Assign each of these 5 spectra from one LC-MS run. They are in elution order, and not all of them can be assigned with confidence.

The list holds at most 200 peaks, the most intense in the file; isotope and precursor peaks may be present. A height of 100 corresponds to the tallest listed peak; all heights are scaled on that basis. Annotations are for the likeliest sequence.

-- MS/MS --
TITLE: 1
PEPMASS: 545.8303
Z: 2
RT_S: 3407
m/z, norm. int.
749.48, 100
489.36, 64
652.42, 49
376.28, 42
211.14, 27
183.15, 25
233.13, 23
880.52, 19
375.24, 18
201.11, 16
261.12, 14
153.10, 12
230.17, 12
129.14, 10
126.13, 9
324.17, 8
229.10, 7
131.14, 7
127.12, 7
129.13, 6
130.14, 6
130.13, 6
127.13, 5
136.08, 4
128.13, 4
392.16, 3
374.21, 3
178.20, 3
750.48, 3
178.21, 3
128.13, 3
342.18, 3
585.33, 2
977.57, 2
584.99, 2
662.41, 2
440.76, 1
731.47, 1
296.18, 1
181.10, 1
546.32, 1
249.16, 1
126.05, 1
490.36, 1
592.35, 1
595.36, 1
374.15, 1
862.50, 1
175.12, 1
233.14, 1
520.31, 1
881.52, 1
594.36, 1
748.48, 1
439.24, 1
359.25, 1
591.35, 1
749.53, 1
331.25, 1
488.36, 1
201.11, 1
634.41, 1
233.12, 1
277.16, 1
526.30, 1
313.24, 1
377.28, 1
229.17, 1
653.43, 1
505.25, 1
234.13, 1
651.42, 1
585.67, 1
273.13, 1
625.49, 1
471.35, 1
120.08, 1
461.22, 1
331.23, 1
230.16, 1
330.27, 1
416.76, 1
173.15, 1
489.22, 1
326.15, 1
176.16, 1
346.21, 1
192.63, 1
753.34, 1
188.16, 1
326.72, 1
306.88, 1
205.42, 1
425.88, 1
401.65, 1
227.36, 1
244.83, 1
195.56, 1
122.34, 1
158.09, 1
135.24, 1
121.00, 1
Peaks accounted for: 376.28: y1 | 489.36: y2 | 652.42: y3 | 749.48: y4 | 375.24: y4++ | 880.52: y5 | 440.76: y5++ | 977.57: y6 | 211.14: b2 | 342.18: b3 | 439.24: b4 | 359.25: y1-NH3 | 471.35: y2-H2O | 634.41: y3-H2O | 731.47: y4-H2O | 324.17: b3-H2O | 183.15: a2 | 201.11: int(PM-CO) | 229.10: int(PM) | 233.13: int(PY-CO) | 249.16: int(YL-CO) | 261.12: int(PY) | 277.16: int(YL) | 326.15: int(PMP) | 374.21: int(PYL) | 392.16: int(MPY) | 489.22: int(PMPY) | 505.25: int(MPYL) | 136.08: immonium Y | 230.17: cleaved tag | 126.13: reporter ion | 127.12: reporter ion | 127.13: reporter ion | 128.13: reporter ion | 128.13: reporter ion | 129.13: reporter ion | 129.14: reporter ion | 130.13: reporter ion | 130.14: reporter ion | 131.14: reporter ion | 234.13: int(PY-CO) isotope | 377.28: y1 isotope | 490.36: y2 isotope | 653.43: y3 isotope | 750.48: y4 isotope | 881.52: y5 isotope
ID: LPMPYLK[+229.1629] (confidence 99%)
PTMs: a TMT 6/10/11-plex tag on K7
Backbone bonds with an ion: 6 of 6
Neutral mass: 1089.646 Da

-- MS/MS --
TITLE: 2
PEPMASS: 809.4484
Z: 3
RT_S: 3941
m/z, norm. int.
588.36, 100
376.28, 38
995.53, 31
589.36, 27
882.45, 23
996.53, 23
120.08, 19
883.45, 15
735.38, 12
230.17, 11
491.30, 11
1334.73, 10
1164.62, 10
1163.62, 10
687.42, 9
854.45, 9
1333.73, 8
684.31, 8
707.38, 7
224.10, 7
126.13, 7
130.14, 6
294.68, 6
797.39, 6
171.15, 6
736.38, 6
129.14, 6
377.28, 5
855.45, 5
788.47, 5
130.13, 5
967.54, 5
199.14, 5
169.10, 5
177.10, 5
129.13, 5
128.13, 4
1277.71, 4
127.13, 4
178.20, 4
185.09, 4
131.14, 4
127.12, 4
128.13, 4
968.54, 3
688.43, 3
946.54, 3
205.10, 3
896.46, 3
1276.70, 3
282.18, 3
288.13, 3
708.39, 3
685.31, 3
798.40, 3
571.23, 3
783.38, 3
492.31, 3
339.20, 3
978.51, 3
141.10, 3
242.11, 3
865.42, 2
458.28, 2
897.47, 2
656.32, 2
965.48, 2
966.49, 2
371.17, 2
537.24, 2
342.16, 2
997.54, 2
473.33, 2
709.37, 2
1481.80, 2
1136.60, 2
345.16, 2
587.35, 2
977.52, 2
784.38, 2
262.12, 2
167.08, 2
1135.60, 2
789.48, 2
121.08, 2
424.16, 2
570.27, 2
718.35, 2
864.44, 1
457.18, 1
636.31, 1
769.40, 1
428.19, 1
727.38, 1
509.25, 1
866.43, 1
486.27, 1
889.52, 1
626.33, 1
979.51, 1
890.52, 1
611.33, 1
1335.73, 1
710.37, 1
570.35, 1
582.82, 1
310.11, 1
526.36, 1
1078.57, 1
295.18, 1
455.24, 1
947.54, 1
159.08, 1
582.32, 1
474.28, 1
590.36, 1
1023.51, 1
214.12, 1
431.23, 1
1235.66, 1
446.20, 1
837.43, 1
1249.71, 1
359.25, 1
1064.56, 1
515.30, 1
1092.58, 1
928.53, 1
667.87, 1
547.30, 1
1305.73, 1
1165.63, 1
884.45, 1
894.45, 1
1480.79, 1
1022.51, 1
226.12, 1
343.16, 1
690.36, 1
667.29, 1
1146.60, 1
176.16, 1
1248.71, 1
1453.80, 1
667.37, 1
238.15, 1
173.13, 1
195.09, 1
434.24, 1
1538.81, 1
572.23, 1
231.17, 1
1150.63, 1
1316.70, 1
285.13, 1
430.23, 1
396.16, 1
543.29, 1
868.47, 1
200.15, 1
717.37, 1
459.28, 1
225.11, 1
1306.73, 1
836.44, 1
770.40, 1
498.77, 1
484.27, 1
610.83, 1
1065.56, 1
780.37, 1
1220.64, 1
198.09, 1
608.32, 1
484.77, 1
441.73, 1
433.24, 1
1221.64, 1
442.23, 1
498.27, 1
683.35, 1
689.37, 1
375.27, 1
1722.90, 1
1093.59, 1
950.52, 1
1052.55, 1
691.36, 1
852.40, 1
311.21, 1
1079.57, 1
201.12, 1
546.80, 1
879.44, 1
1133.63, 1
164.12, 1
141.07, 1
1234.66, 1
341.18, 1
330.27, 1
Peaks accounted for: 376.28: y1 | 491.30: y2 | 588.36: y3 | 294.68: y3++ | 687.42: y4 | 788.47: y5 | 889.52: y6 | 946.54: y7 | 1150.63: y9 | 199.14: b2 | 735.38: b7 | 882.45: b8 | 441.73: b8++ | 995.53: b9 | 498.27: b9++ | 1092.58: b10 | 546.80: b10++ | 1163.62: b11 | 582.32: b11++ | 1276.70: b12 | 1333.73: b13 | 667.37: b13++ | 1480.79: b14 | 359.25: y1-NH3 | 474.28: y2-NH3 | 570.35: y3-H2O | 928.53: y7-H2O | 717.37: b7-H2O | 718.35: b7-NH3 | 864.44: b8-H2O | 865.42: b8-NH3 | 977.52: b9-H2O | 978.51: b9-NH3 | 1146.60: b11-NH3 | 1316.70: b13-NH3 | 1722.90: b17-NH3 | 171.15: a2 | 707.38: a7 | 854.45: a8 | 967.54: a9 | 1248.71: a12 | 1305.73: a13 | 141.07: int(GT-H2O) | 141.10: int(PA-CO) | 159.08: int(GT) | 169.10: int(PA) | 173.13: int(TV-CO) | 177.10: int(GF-CO) | 195.09: int(GH) | 201.12: int(TV) | 205.10: int(GF) | 262.12: int(GFG) | 282.18: int(IPA) | 285.13: int(HF) | 310.11: int(DGH) | 339.20: int(PALG) | 342.16: int(GHF) | 343.16: int(LND) | 424.16: int(NDGH) | 442.23: int(VLND) | 455.24: int(GHFI) | 457.18: int(DGHF) | 486.27: int(PALGF) | 543.29: int(PALGFG) | 120.08: immonium F | 230.17: cleaved tag | 126.13: reporter ion | 127.12: reporter ion | 127.13: reporter ion | 128.13: reporter ion | 128.13: reporter ion | 129.13: reporter ion | 129.14: reporter ion | 130.13: reporter ion | 130.14: reporter ion | 131.14: reporter ion | 121.08: immonium F isotope | 200.15: b2 isotope | 231.17: cleaved tag isotope | 295.18: y3++ isotope | 377.28: y1 isotope | 492.31: y2 isotope | 498.77: b9++ isotope | 582.82: b11++ isotope | 589.36: y3 isotope | 590.36: y3 2nd isotope | 667.87: b13++ isotope | 688.43: y4 isotope | 708.39: a7 isotope | 736.38: b7 isotope | 789.48: y5 isotope | 855.45: a8 isotope | 866.43: b8-NH3 isotope | 883.45: b8 isotope | 884.45: b8 2nd isotope | 890.52: y6 isotope | 947.54: y7 isotope | 968.54: a9 isotope | 996.53: b9 isotope | 997.54: b9 2nd isotope | 1093.59: b10 isotope | 1164.62: b11 isotope | 1165.63: b11 2nd isotope | 1249.71: a12 isotope | 1277.71: b12 isotope | 1306.73: a13 isotope | 1334.73: b13 isotope | 1335.73: b13 2nd isotope
ID: VVLNDGHFIPALGFGTTVPDK[+229.1629] (confidence 99%)
PTMs: a TMT 6/10/11-plex tag on K21
Backbone bonds with an ion: 15 of 20
Neutral mass: 2425.323 Da

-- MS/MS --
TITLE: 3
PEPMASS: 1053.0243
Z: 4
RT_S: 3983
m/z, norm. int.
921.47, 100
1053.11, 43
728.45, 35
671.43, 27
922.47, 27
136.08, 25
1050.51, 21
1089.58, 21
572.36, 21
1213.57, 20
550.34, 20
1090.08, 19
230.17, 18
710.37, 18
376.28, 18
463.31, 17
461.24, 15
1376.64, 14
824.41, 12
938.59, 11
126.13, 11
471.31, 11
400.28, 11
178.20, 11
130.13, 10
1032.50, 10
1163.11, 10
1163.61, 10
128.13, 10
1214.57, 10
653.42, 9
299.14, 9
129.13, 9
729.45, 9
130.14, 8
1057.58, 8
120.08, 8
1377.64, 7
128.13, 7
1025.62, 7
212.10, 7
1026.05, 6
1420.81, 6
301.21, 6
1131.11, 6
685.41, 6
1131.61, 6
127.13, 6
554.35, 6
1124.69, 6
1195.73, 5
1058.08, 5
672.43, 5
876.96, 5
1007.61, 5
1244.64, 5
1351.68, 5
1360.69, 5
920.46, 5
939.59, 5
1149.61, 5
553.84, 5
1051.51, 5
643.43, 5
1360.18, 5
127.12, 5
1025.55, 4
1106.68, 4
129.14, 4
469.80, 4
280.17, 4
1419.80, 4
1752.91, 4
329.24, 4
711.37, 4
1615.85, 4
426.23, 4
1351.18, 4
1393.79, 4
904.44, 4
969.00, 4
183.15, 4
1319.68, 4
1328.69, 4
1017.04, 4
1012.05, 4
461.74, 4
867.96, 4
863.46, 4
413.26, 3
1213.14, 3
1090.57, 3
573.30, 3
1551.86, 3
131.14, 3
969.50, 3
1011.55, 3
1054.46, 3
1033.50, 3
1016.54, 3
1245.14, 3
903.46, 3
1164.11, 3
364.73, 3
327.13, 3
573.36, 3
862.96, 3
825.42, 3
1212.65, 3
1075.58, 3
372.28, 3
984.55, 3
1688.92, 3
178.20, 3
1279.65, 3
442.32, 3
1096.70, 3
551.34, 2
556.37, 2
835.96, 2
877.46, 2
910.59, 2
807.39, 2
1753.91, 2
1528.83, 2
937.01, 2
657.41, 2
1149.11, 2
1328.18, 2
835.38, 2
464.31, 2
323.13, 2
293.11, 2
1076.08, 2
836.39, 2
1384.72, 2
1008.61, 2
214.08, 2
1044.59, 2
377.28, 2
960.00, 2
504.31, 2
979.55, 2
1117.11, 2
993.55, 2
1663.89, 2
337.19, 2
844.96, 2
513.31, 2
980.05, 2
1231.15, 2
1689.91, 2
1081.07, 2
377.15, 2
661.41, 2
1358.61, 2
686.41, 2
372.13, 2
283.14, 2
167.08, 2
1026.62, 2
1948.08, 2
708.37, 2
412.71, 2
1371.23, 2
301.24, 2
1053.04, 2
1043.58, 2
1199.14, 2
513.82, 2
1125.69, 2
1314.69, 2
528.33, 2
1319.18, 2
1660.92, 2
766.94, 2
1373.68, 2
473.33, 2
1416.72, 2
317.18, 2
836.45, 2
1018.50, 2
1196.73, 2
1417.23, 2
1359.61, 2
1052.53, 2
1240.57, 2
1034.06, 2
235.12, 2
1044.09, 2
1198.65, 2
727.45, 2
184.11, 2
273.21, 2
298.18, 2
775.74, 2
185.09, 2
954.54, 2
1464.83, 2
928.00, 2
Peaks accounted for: 376.28: y1 | 463.31: y2 | 550.34: y3 | 710.37: y4 | 824.41: y5 | 412.71: y5++ | 921.47: y6 | 461.24: y6++ | 1050.51: y7 | 1213.57: y8 | 1376.64: y9 | 301.21: b1 | 400.28: b2 | 471.31: b3 | 572.36: b4 | 671.43: b5 | 728.45: b6 | 938.59: b8 | 1025.62: b9 | 1124.69: b10 | 1195.73: b11 | 1528.83: b14 | 1615.85: b15 | 1752.91: b16 | 876.96: b16++ | 969.00: b18++ | 1025.55: b19++ | 1089.58: b20++ | 1163.11: b21++ | 1244.64: b22++ | 1360.18: b25++ | 1416.72: b26++ | 807.39: y5-NH3 | 903.46: y6-H2O | 904.44: y6-NH3 | 1032.50: y7-H2O | 1358.61: y9-H2O | 554.35: b4-H2O | 653.42: b5-H2O | 1007.61: b9-H2O | 1106.68: b10-H2O | 1393.79: b13-CH4SO | 1464.83: b14-CH4SO | 1551.86: b15-CH4SO | 1688.92: b16-CH4SO | 867.96: b16-H2O++ | 960.00: b18-H2O++ | 1016.54: b19-H2O++ | 1279.65: b23-NH3++ | 1351.18: b25-H2O++ | 273.21: a1 | 372.28: a2 | 643.43: a5 | 910.59: a8 | 1096.70: a10 | 167.08: int(PS-H2O) | 184.11: int(PN-CO) | 185.09: int(PS) | 212.10: int(PN) | 235.12: int(HP) | 280.17: int(PIS-H2O) | 293.11: int(YE) | 298.18: int(PIS) | 299.14: int(YY-CO) | 327.13: int(YY) | 372.13: int(PNC[+57.0215]) | 426.23: int(PSLQ) | 573.30: int(PSLQF) | 120.08: immonium F | 136.08: immonium Y | 230.17: cleaved tag | 126.13: reporter ion | 127.12: reporter ion | 127.13: reporter ion | 128.13: reporter ion | 128.13: reporter ion | 129.13: reporter ion | 129.14: reporter ion | 130.13: reporter ion | 130.14: reporter ion | 131.14: reporter ion | 377.28: y1 isotope | 461.74: y6++ isotope | 464.31: y2 isotope | 551.34: y3 isotope | 573.36: b4 isotope | 672.43: b5 isotope | 711.37: y4 isotope | 729.45: b6 isotope | 825.42: y5 isotope | 877.46: b16++ isotope | 922.47: y6 isotope | 939.59: b8 isotope | 969.50: b18++ isotope | 1008.61: b9-H2O isotope | 1017.04: b19-H2O++ isotope | 1026.05: b19++ isotope | 1026.62: b9 isotope | 1033.50: y7-H2O isotope | 1051.51: y7 isotope | 1090.08: b20++ isotope | 1090.57: b20++ 2nd isotope | 1125.69: b10 isotope | 1163.61: b21++ isotope | 1164.11: b21++ 2nd isotope | 1196.73: b11 isotope | 1214.57: y8 isotope | 1245.14: b22++ isotope | 1351.68: b25-H2O++ isotope | 1359.61: y9-H2O isotope | 1360.69: b25++ isotope | 1377.64: y9 isotope | 1417.23: b26++ isotope | 1689.91: b16-CH4SO isotope | 1753.91: b16 isotope
ID: [+229.1629]-AVATVGPISVAM[+15.9949]DASHPSLQFYSSGIYYEPNC[+57.0215]SSK[+229.1629] with an M+1 precursor (confidence 99%)
PTMs: a TMT 6/10/11-plex tag on the N-terminus, oxidation on M12, carbamidomethylation on C32 and a TMT 6/10/11-plex tag on K35
Backbone bonds with an ion: 28 of 34
Neutral mass: 4208.068 Da (M+1 peak)

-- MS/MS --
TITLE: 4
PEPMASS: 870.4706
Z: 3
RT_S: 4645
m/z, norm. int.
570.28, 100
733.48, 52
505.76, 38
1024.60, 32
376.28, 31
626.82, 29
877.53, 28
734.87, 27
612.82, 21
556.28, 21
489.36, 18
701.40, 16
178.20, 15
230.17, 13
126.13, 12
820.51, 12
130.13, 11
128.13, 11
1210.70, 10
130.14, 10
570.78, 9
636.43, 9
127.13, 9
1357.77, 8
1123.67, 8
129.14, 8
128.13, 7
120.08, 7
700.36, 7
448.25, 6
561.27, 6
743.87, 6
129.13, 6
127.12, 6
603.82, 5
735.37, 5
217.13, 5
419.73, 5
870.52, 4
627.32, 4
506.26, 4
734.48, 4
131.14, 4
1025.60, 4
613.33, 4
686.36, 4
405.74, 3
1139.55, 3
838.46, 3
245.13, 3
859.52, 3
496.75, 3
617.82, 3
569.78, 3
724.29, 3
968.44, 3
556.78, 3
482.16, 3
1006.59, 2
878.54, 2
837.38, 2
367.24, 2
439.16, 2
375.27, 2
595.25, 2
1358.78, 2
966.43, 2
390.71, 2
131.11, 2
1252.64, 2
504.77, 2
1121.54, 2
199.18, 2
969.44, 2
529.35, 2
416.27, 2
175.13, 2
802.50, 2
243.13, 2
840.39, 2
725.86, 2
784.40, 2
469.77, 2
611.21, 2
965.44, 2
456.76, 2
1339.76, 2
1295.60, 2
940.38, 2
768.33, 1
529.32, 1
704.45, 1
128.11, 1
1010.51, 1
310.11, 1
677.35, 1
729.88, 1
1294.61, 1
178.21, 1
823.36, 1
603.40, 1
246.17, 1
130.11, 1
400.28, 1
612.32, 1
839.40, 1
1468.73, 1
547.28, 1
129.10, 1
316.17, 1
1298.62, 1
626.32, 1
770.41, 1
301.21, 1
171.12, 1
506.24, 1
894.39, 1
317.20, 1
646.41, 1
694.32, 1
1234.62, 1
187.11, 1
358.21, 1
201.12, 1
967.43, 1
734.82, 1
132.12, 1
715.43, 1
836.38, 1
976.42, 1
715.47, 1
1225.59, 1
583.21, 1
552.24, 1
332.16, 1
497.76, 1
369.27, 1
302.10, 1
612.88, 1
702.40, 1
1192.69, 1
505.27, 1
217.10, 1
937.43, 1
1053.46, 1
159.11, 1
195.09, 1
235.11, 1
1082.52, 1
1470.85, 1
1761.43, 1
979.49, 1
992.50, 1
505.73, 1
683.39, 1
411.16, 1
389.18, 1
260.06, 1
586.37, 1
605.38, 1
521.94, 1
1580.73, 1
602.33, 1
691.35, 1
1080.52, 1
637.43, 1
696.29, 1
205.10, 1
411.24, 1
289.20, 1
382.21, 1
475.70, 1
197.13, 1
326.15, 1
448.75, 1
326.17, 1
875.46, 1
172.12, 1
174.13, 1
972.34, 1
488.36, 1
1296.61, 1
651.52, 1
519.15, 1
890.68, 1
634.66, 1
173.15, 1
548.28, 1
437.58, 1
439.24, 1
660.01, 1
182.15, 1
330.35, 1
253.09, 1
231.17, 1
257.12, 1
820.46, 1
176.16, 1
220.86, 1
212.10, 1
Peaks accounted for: none
ID: unknown
Neutral mass: 2608.390 Da

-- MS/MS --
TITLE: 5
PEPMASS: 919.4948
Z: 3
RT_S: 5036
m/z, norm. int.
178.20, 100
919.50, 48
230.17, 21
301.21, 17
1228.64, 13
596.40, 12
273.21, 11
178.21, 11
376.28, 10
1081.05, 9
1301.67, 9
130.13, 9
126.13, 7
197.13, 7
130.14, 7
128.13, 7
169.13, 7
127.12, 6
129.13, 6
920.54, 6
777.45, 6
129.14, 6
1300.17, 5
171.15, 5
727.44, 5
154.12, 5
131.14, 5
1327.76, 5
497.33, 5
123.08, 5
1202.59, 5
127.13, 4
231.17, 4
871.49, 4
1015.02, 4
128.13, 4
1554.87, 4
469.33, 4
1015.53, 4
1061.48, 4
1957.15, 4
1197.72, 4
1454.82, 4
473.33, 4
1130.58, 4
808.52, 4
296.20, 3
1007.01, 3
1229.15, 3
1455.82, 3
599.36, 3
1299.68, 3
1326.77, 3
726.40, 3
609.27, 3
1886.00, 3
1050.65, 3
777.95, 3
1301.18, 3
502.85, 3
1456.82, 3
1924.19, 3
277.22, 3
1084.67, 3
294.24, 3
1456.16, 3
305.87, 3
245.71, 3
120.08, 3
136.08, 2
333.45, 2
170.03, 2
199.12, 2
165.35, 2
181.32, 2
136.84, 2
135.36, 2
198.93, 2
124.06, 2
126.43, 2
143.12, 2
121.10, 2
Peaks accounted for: 376.28: y1 | 808.52: y4 | 1050.65: y6 | 1197.72: y7 | 599.36: y7++ | 1326.77: y8 | 1454.82: y9 | 777.45: y10++ | 1015.02: y15++ | 301.21: b1 | 497.33: b3 | 596.40: b4 | 727.44: b5 | 871.49: b7 | 1202.59: b10 | 1301.67: b11 | 273.21: a1 | 469.33: a3 | 296.20: int(PVV) | 120.08: immonium F | 136.08: immonium Y | 230.17: cleaved tag | 126.13: reporter ion | 127.12: reporter ion | 127.13: reporter ion | 128.13: reporter ion | 128.13: reporter ion | 129.13: reporter ion | 129.14: reporter ion | 130.13: reporter ion | 130.14: reporter ion | 131.14: reporter ion | 231.17: cleaved tag isotope | 777.95: y10++ isotope | 1015.53: y15++ isotope | 1327.76: y8 isotope | 1455.82: y9 isotope | 1456.82: y9 2nd isotope
ID: [+229.1629]-APVVMGSSEDVQEFLEIYRK[+229.1629] with an M+1 precursor (confidence 90%)
PTMs: a TMT 6/10/11-plex tag on the N-terminus and a TMT 6/10/11-plex tag on K20
Backbone bonds with an ion: 12 of 19
Neutral mass: 2755.463 Da (M+1 peak)

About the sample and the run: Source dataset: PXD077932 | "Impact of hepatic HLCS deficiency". The biological source of the sample is Mus musculus. Experimental condition: run type: fraction series; material: liver; genotype: Hlcs floxed; time: 24 h fasted; tmt mix: eGFP-injected control and iCre-injected Hlcs liver knockout; fraction: 8. The proteins were cleaved with trypsin. Fragmentation by HCD; spectra measured on Orbitrap Fusion Lumos.